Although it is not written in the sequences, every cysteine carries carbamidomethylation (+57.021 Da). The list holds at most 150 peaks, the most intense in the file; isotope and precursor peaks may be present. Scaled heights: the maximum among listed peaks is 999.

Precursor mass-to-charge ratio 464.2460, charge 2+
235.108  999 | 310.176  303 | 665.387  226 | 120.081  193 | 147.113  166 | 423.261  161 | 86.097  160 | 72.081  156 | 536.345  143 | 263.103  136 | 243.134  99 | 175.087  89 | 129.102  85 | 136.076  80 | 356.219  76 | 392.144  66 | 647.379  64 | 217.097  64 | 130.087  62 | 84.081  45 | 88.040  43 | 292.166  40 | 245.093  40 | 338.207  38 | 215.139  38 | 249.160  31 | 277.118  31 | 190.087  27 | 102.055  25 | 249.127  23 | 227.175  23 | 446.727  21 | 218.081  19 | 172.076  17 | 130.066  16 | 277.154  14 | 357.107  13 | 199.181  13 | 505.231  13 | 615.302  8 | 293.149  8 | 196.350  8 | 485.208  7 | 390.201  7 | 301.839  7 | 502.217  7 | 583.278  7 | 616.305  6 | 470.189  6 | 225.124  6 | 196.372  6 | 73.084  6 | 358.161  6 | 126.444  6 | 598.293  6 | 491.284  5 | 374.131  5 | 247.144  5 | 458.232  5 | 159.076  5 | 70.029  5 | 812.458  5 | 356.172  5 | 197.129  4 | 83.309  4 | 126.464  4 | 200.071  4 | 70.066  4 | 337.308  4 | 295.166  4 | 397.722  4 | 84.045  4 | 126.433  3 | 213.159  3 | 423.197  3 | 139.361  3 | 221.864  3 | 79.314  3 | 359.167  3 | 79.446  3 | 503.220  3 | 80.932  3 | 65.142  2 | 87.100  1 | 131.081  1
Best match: DFEILYK, 0.99
Modified residues: none | Monoisotopic mass: 926.4749 Da | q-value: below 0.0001 | Measured neutral mass: 926.477 Da | Order taken from the database: none
What each peak is: a2 at 235.108, y2 at 310.176, y5 at 665.387, Imm-F at 120.081, y1 at 147.113, y3 at 423.261, Imm-L/I at 86.097, y4 at 536.345, b2 at 263.103, internal EI at 243.134, y1-18 at 129.102, Imm-Y at 136.076, internal EIL at 356.219, b3 at 392.144, y5-18 at 647.379, y1-17 at 130.087, Imm-K-17 at 84.081, a1 at 88.040, y2-18 at 292.166, b2-18 at 245.093, internal EIL-18 at 338.207, internal EI-28 at 215.139, internal LY-28 at 249.160, internal FE at 277.118, Imm-E at 102.055, internal IL at 227.175, internal LY at 277.154, internal IL-28 at 199.181, b4 at 505.231, y2-17 at 293.149, internal FEI at 390.201, internal EI-18 at 225.124, b3-18 at 374.131, y6 at 812.458, y6-18^2 at 397.722, Imm-E-18 at 84.045, Imm-L/I isotope at 87.100

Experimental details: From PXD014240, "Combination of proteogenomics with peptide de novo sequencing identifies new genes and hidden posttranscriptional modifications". Sample: Sordaria macrospora. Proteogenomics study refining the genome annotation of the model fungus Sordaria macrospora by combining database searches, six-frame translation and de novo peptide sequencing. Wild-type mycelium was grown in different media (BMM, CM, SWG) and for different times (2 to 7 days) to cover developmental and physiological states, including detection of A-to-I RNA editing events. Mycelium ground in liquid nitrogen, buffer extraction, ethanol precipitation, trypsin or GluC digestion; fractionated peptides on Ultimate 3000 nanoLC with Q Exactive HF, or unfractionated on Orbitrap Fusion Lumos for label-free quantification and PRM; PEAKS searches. The peptides result from digestion with trypsin.